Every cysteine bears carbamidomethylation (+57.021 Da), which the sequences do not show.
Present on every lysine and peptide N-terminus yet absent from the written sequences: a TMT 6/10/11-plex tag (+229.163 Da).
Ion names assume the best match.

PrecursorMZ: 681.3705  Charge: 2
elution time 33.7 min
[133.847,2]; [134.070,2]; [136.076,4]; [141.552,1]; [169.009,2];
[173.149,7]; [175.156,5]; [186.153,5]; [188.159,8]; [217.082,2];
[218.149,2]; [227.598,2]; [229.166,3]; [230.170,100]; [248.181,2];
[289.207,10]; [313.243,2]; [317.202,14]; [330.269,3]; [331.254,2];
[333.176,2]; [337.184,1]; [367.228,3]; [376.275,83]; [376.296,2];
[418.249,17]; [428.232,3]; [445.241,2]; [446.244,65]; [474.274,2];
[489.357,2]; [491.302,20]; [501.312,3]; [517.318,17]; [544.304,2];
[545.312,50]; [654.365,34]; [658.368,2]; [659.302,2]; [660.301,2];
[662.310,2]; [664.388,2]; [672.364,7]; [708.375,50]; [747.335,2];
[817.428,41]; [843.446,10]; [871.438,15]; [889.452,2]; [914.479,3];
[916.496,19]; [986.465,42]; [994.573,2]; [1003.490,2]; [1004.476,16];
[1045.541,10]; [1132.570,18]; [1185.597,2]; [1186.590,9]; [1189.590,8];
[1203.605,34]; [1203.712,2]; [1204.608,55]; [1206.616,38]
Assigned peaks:
- 376.275: y1 +K
- 491.302: y2 +D
- 654.365: y3 +Y
- 817.428: y4 +Y
- 916.496: y5 +V
- 1045.541: y6 +E
- 317.202: b1 +S
- 446.244: b2 +E
- 545.312: b3 +V
- 708.375: b4 +Y
- 871.438: b5 +Y
- 986.465: b6 +D
- 474.274: y2-NH3
- 428.232: b2-H2O
- 289.207: a1
- 418.249: a2
- 517.318: a3
- 843.446: a5
- 672.364: precursor-H2O++
- 136.076: Y immonium
- 230.170: cleaved tag
Match: SEVYYDK (confidence 0.99)
PTMs: only the fixed ones
Molecular formula: C57[13C]8H98N10[15N]2O19
Monoisotopic mass: 1360.7280 Da
Precursor error: -1.2 ppm
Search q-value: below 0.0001
Protein match: 11-beta-hydroxysteroid dehydrogenase 1 (Hsd11b1, P50172)
Location: 254-260
Protein's organism: Mus musculus
Measured neutral mass: 1360.726 Da
Order not shown by the fragments: none

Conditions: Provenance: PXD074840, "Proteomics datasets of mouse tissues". Derived from Mus musculus. Protein digestion was performed with trypsin. Acquisition details: instrument Orbitrap Exploris 240, fragmentation HCD.